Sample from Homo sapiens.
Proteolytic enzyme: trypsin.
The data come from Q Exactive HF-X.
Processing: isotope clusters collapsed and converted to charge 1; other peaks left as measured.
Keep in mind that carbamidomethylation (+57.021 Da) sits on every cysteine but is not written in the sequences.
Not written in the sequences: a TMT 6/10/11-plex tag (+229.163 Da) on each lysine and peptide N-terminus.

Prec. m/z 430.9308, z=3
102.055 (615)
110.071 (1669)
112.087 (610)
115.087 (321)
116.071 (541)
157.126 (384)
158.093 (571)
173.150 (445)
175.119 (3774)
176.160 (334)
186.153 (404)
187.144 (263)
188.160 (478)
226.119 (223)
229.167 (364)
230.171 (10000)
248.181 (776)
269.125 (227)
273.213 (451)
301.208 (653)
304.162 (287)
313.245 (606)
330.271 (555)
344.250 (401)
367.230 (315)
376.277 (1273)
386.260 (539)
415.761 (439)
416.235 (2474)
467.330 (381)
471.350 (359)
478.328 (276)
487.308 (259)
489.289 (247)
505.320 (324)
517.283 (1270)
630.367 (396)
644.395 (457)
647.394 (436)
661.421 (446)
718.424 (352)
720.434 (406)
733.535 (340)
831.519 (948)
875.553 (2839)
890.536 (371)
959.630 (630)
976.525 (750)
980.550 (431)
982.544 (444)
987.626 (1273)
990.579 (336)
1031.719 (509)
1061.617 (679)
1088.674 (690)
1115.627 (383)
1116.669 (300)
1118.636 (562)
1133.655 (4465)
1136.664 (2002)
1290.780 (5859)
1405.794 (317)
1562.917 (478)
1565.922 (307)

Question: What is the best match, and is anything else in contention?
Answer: ADTLKER - 99%

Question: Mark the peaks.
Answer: 175.119 y(1)+, 304.162 y(2)+, 661.421 y(3)+, 875.553 y(5)+, 990.579 y(6)+, 301.208 b(1)+, 416.235 b(2)+, 517.283 b(3)+, 630.367 b(4)+, 987.626 b(5)+, 1116.669 b(6)+, 158.093 y(1)-NH3+, 644.395 y(3)-NH3+, 273.213 a(1)+, 489.289 a(3)+, 959.630 a(5)+, 1088.674 a(6)+, 1290.780 precursor+, 102.055 immonium E, 112.087 immonium R-NH3, 230.171 whole tag

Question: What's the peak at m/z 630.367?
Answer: The ion b(4)+ accounts for m/z 630.367: the first 4 residues (ADTL), charge 1+.